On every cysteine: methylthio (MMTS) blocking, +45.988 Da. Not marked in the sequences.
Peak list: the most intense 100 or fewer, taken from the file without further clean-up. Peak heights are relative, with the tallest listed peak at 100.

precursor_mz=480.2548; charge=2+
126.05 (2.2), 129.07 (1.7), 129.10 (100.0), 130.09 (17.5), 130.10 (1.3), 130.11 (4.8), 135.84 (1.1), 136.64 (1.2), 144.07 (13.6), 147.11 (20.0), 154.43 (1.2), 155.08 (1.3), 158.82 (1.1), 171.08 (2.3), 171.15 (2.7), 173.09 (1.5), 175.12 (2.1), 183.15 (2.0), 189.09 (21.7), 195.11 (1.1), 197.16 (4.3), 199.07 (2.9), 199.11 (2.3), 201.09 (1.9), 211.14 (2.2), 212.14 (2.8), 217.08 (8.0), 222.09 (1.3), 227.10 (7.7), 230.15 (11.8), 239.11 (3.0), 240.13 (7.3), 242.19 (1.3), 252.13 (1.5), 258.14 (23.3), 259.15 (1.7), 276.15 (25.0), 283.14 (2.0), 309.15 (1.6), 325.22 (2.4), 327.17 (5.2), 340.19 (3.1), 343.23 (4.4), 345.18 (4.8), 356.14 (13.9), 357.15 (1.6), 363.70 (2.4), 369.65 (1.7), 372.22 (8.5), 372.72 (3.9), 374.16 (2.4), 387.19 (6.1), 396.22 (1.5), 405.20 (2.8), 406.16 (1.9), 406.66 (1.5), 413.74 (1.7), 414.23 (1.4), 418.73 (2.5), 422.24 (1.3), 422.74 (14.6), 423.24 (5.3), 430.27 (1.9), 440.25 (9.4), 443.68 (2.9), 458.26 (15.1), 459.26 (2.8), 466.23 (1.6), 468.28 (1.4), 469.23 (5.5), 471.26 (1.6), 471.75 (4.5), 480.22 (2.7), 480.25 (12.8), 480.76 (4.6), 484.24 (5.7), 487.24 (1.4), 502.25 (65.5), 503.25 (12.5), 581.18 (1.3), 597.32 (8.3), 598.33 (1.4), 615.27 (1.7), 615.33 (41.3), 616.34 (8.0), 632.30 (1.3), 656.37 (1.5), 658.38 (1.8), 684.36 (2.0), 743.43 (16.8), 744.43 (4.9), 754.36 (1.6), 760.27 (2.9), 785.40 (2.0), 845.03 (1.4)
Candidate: DTKLPEEK
Probability: 99%
Next best: none
Chemical formula: C41H70N10O16
Calculated monoisotopic mass: 958.4971 Da
Precursor error: -2.2 ppm
Share of listed intensity explained: 85%
Cleavages seen: 7 of 7
Annotated peaks: 147.11 (y1); 276.15 (y2); 405.20 (y3); 502.25 (y4); 615.33 (y5); 743.43 (y6); 372.22 (y6 2+); 422.74 (y7 2+); 217.08 (b2); 345.18 (b3); 458.26 (b4); 684.36 (b6); 129.10 (y1-H2O); 130.09 (y1-NH3); 258.14 (y2-H2O); 387.19 (y3-H2O); 484.24 (y4-H2O); 597.32 (y5-H2O); 363.70 (y6-NH3 2+); 413.74 (y7-H2O 2+); 199.07 (b2-H2O); 327.17 (b3-H2O); 440.25 (b4-H2O); 189.09 (a2); 430.27 (a4); 471.75 (precursor-NH3 2+); 480.25 (precursor 2+); 183.15 (internal-LP-CO); 199.11 (internal-PE-CO); 211.14 (internal-LP); 212.14 (internal-TK-H2O); 227.10 (internal-PE); 230.15 (internal-TK); 242.19 (internal-KL); 325.22 (internal-TKL-H2O); 340.19 (internal-LPE); 343.23 (internal-TKL); 356.14 (internal-PEE); 468.28 (internal-KLPE); 469.23 (internal-LPEE); 130.11 (y1-H2O isotope); 259.15 (y2-H2O isotope); 357.15 (internal-PEE isotope); 372.72 (y6 2+ isotope); 423.24 (y7 2+ isotope); 459.26 (b4 isotope); 480.76 (precursor 2+ isotope); 503.25 (y4 isotope); 598.33 (y5-H2O isotope); 616.34 (y5 isotope); 744.43 (y6 isotope)

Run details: The sample analysed here came from Marchantia polymorpha. The proteins underwent trypsin digestion. For these measurements the instrument was Orbitrap Exploris 480 and fragmentation was done by HCD.